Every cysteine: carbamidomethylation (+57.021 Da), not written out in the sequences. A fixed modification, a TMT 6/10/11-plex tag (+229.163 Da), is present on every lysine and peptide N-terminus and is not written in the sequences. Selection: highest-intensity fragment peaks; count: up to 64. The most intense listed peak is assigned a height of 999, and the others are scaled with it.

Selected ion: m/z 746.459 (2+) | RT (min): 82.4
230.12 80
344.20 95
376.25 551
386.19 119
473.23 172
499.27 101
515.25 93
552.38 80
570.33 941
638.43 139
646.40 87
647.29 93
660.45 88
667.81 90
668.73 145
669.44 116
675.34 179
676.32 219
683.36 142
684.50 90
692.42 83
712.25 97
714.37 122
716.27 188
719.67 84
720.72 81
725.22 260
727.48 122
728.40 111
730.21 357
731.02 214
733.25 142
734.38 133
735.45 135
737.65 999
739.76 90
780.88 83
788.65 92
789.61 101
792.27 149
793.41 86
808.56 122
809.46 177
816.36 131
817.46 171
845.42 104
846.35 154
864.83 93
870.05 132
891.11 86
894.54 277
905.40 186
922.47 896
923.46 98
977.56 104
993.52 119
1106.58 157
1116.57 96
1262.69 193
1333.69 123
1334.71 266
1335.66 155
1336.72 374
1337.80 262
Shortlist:
- REFFLPPK (0.99)
Formula: C67[13C]8H116N14[15N]2O15 | Calculated mass: 1490.9015 Da | Bond coverage: 6 of 7 | Protein: Myoferlin (MYOF, Q9NZM1) | Taxon: Homo sapiens
Ions assigned:
- 376.25: y1
- 386.19: b1
- 473.23: y2
- 515.25: b2
- 552.38: y3-H2O
- 570.33: y3
- 683.36: y4
- 737.65: precursor-H2O++
- 792.27: b4-NH3
- 793.41: b4-NH3 13C
- 809.46: b4
- 905.40: b5-NH3
- 922.47: b5
- 923.46: b5 13C
- 977.56: y6
- 1106.58: y7
- 1116.57: b7

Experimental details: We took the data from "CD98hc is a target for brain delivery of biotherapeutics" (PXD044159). Material from Homo sapiens was analysed. Protein cleavage by trypsin. The measurements used Orbitrap Fusion as the mass spectrometer and CID for fragmentation. MS2 resolution: low (0.5 m/z tolerance).